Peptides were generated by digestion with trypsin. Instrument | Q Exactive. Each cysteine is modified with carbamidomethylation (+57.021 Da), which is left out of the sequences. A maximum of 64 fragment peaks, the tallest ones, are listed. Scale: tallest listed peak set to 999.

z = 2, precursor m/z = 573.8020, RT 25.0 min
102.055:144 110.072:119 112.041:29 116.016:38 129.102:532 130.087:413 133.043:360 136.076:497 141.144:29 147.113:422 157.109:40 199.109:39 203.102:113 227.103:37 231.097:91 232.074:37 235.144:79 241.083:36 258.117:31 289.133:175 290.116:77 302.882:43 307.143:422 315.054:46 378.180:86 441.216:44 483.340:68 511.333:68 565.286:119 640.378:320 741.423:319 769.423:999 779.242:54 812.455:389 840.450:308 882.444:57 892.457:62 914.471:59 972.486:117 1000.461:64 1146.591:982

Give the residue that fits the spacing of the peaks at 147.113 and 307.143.
The gap amounts to 160.030; the matching residue is cysteine (C) with carbamidomethylation at residue mass 160.031.

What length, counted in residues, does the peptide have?
9 residues in total.

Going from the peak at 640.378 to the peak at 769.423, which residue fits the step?
Gap of 129.045 observed, consistent with residue mass 129.043 for glutamate (E).

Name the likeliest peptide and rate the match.
RQILEEACK
Chance of being right: 0.99

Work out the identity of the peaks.
- 102.055: Imm-E
- 129.102: y1-H2O
- 130.087: y1-NH3
- 133.043: Imm-C(cam)
- 147.113: y1
- 232.074: internal AC
- 289.133: y2-H2O
- 290.116: y2-NH3
- 307.143: y2
- 378.180: y3
- 483.340: a4
- 511.333: b4
- 565.286: prec-NH3 2+
- 640.378: b5
- 741.423: a6
- 769.423: b6
- 840.450: b7
- 972.486: y8-H2O
- 1146.591: prec

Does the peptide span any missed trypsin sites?
Yes: after R1 (1 in all).

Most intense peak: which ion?
m/z 769.423 is assigned as b6, that is, the first 6 residues (RQILEE), charge 1+.

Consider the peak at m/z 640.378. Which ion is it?
It is b5 at m/z 640.378: the first 5 residues (RQILE), charge 1+.